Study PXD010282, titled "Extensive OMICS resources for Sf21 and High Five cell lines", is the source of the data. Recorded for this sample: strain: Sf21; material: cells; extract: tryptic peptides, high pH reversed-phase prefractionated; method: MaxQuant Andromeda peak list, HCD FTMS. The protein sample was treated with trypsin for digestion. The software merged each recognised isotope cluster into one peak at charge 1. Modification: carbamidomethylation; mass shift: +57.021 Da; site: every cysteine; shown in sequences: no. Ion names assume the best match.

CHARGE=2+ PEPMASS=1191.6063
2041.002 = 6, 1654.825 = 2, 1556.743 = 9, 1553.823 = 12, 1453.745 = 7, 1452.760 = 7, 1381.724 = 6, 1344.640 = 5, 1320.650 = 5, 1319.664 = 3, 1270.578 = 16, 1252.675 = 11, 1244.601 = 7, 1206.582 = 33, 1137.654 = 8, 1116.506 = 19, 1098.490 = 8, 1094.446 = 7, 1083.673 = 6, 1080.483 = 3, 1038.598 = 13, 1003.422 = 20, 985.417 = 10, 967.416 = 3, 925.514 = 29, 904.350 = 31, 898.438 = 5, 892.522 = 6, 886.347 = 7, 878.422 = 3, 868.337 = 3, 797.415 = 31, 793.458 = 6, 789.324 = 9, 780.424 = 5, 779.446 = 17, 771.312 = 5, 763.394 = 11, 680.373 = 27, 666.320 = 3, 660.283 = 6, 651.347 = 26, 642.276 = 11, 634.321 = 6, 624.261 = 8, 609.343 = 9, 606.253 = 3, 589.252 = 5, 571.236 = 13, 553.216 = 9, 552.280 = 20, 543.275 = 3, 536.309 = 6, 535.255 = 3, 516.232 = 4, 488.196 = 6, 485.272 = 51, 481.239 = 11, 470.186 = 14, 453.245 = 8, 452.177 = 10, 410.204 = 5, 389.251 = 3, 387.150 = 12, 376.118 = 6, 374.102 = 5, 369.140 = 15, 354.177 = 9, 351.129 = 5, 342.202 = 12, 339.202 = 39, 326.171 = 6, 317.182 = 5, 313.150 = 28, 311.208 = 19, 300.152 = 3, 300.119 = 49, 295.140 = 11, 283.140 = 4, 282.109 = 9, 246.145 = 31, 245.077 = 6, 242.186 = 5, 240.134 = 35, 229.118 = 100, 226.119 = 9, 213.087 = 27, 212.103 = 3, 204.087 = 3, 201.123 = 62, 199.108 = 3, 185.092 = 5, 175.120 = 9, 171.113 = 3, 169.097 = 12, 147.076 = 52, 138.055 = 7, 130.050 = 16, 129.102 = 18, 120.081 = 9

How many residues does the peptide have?
It contains 23 residues.

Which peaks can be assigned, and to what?
m/z 147.08: y1 +Q
m/z 246.15: y2 +V
m/z 317.18: y3 +A
m/z 485.27: y5 +PA
m/z 797.42: y8 +PTN
m/z 925.51: y9 +K
m/z 1038.60: y10 +L
m/z 1137.65: y11 +V
m/z 1252.68: y12 +D
m/z 1381.72: y13 +E
m/z 1452.76: y14 +A
m/z 1553.82: y15 +T
m/z 2041.00: y20
m/z 229.12: b2 +DL
m/z 342.20: b3 +L
m/z 1344.64: b13
m/z 130.05: y1-NH3
m/z 300.15: y3-NH3
m/z 201.12: a2
m/z 240.13: PAA internal
m/z 282.11: PDS-H2O internal
m/z 283.14: NPA internal
m/z 295.14: PTN-H2O internal
m/z 300.12: PDS internal
m/z 313.15: PTN internal
m/z 326.17: LPD internal
m/z 339.20: PAAV internal
m/z 354.18: NPAA internal
m/z 387.15: PDSS internal
m/z 410.20: PTNP internal
m/z 481.24: PTNPA internal
m/z 488.20: PDSST internal
m/z 552.28: PTNPAA internal

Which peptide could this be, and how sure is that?
#1 DLLPDSSTTAEDVLKPTNPAAVQ, probability 0.99

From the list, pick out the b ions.
b2, b3 and b13.